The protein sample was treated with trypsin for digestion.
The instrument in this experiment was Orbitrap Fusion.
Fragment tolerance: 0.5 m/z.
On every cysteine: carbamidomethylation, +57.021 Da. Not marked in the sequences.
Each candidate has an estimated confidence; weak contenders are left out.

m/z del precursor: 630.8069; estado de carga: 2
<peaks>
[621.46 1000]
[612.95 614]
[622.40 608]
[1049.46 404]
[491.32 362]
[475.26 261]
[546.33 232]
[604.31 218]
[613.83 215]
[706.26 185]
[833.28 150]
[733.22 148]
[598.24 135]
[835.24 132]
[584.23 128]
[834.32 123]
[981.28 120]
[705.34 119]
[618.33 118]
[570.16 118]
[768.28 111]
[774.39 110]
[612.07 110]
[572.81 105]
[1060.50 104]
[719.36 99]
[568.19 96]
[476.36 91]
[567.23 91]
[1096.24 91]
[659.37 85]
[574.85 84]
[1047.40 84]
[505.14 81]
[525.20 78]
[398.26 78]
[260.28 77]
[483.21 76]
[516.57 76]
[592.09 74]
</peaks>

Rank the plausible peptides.
EADGNDLASQLK
Conf.: 0.99

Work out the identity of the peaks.
621.46 parent-H2O(2+)
475.26 y4
546.33 y5
584.23 b6-H2O
768.28 b8-H2O
774.39 y7
1060.50 y10
476.36 y4+i
659.37 y6
260.28 y2

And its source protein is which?
ATP-dependent (S)-NAD(P)H-hydrate dehydratase (KP509_29G006600, A0A8T2R4B5), residues 202 to 213.

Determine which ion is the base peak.
m/z 621.46 represents parent-H2O(2+), namely the whole peptide after loss of water.